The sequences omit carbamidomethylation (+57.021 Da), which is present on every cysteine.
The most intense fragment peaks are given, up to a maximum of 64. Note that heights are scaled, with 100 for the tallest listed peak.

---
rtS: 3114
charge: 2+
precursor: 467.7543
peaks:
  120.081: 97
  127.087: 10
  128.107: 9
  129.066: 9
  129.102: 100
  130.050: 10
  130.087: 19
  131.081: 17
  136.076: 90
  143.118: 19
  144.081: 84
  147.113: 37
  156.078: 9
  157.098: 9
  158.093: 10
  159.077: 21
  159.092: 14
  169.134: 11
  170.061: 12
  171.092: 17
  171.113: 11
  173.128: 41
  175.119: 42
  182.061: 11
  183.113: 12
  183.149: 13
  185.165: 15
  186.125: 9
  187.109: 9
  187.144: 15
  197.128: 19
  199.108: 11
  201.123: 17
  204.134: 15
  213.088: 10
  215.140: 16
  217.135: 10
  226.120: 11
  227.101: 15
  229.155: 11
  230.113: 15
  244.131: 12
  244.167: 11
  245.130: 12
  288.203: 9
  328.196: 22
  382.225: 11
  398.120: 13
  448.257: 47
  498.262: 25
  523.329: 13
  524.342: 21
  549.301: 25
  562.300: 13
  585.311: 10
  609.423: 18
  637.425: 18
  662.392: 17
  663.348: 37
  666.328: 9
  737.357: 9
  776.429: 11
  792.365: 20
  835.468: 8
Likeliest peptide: ASITNPFGK (secure)
Share of listed intensity explained: 33%
Observed mass: 933.494 Da
Order not shown by the fragments: A1-S2, P6-F7
Fragment ions: y1-H2O = 129.10, imm F = 120.08, y4 = 448.26, y1 = 147.11, y6 = 663.35, b2 = 159.08, y1-NH3 = 130.09, a2 = 131.08, y2 = 204.13, y5 = 562.30, a3 = 244.17, y7 = 776.43, y2-H2O = 186.13, y2-NH3 = 187.11

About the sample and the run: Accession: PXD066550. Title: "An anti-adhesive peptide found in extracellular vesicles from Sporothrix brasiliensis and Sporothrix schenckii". The sample was sourced from Sporothrix sp. The protease here was trypsin. MS2 spectra: HCD, acquired on Orbitrap Exploris 480.